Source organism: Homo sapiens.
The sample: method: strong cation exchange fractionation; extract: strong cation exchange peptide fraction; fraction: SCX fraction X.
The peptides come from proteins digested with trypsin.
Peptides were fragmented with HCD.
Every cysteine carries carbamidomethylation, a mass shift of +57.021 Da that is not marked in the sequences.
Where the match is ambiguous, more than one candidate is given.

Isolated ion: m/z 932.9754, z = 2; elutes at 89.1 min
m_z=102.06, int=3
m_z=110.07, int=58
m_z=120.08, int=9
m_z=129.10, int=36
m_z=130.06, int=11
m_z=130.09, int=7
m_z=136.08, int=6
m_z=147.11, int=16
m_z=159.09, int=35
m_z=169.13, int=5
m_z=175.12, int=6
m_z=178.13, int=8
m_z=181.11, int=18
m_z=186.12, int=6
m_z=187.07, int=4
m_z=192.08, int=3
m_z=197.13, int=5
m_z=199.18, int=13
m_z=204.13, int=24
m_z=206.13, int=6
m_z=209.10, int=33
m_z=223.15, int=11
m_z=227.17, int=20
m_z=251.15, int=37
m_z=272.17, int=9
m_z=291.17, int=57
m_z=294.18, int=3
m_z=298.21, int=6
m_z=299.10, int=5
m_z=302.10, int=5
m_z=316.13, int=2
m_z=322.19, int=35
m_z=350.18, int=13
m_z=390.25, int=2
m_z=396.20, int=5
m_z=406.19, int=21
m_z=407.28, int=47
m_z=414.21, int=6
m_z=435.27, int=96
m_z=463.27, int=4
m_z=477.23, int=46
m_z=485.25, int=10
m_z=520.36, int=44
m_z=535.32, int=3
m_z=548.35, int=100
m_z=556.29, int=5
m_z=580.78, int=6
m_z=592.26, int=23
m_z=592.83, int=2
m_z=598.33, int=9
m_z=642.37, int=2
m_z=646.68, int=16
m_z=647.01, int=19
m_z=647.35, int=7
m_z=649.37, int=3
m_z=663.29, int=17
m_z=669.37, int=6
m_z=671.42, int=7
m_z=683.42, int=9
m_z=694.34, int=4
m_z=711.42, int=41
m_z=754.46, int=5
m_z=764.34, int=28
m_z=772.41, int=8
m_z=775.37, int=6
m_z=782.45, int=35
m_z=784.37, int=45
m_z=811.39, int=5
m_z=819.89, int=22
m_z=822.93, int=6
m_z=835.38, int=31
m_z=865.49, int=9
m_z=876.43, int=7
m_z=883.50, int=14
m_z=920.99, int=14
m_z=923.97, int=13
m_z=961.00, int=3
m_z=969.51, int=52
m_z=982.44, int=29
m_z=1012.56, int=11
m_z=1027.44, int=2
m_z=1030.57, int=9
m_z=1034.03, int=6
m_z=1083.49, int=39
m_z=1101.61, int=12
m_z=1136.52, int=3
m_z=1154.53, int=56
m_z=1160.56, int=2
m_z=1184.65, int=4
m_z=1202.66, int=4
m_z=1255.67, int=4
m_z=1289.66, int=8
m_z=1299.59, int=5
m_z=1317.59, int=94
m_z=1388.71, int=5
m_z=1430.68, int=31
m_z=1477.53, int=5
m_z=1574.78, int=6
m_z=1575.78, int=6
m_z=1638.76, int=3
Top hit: LLAHLYATFATADADSGK
Estimated confidence: 0.99
Formula: C84H129N21O27 | Calculated mass: 1863.9367 Da | Precursor error: -0.2 ppm | Source protein: Myosin-3 (MYH3, P11055) | Protein positions: 617-634 | Protein's organism: Homo sapiens | Residues whose order the peaks leave open: none
Ion assignments: y1 at 147.11; y2 at 204.13; y3 at 291.17; y4 at 406.19; y5 at 477.23; y6 at 592.26; y7 at 663.29; y8 at 764.34; y9 at 835.38; y10 at 982.44; y11 at 1083.49; y12 at 1154.53; y13 at 1317.59; y14 at 1430.68; y15^2 at 784.37; y16 at 1638.76; y16^2 at 819.89; y17^2 at 876.43; b2 at 227.17; b3 at 298.21; b4 at 435.27; b5 at 548.35; b6 at 711.42; b7 at 782.45; b8 at 883.50; b9 at 1030.57; b10 at 1101.61; b11 at 1202.66; b13 at 1388.71; b15 at 1574.78; y1-H2O at 129.10; y1-NH3 at 130.09; y2-H2O at 186.12; y12-H2O at 1136.52; y13-H2O at 1299.59; y15-H2O^2 at 775.37; b8-H2O at 865.49; b9-H2O at 1012.56; b11-H2O at 1184.65; b11-H2O^2 at 592.83; b12-H2O at 1255.67; a2 at 199.18; a4 at 407.28; a5 at 520.36; a6 at 683.42; a7 at 754.46; precursor-H2O^2 at 923.97; int(AH-CO) at 181.11; int(AD) at 187.07; int(AH) at 209.10; int(HL-CO) at 223.15; int(HL) at 251.15; int(DAD) at 302.10; int(LAH) at 322.19; int(HLY) at 414.21; int(AHLY) at 485.25; immonium H at 110.07; immonium F at 120.08; immonium Y at 136.08; b15 M+1 at 1575.78